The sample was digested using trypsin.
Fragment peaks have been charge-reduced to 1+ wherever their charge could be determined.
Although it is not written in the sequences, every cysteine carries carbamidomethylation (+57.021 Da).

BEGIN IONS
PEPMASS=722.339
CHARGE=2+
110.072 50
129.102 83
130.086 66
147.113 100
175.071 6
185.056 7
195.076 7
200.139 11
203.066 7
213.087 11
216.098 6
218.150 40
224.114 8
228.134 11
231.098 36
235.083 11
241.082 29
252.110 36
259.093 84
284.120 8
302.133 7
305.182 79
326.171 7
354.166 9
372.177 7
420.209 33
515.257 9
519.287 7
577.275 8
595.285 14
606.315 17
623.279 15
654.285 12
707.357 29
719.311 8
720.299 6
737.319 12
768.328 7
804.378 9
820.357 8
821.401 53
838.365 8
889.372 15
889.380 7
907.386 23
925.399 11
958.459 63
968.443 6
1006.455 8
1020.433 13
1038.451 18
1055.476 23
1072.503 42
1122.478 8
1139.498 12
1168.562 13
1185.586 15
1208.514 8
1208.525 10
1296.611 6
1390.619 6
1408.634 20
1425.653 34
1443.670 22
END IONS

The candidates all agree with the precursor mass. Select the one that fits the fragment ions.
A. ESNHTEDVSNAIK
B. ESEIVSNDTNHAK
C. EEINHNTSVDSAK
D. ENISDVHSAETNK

EEINHNTSVDSAK, choice C. Matched b and y ions: 1 for A, 2 for B, 17 for C and 1 for D.

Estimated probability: 0.99
Peak identities:
y1 147.113
y2 218.150
y3 305.182
y4 420.209
y6 606.315
y7 707.357
y8 821.401
y9 958.459
y10 1072.503
y11 1185.586
b2 259.093
b3 372.177
b5 623.279
b6 737.319
b7 838.365
b8 925.399
b10 1139.498
y1-H2O 129.102
y1-NH3 130.086
y2-H2O 200.139
y8-NH3 804.378
y10-NH3 1055.476
y11-NH3 1168.562
y12-H2O 1296.611
b2-H2O 241.082
b3-H2O 354.166
b6-H2O 719.311
b6-NH3 720.299
b7-H2O 820.357
b8-H2O 907.386
b9-H2O 1006.455
b10-NH3 1122.478
b11-H2O 1208.514
a2 231.098
a5 595.285
prec 1443.670
int. DS-CO 175.071
int. DS-H2O 185.056
int. DS 203.066
int. NT 216.098
int. NH-CO 224.114
int. IN 228.134
int. NH 252.110
int. SVD 302.133
imm H 110.072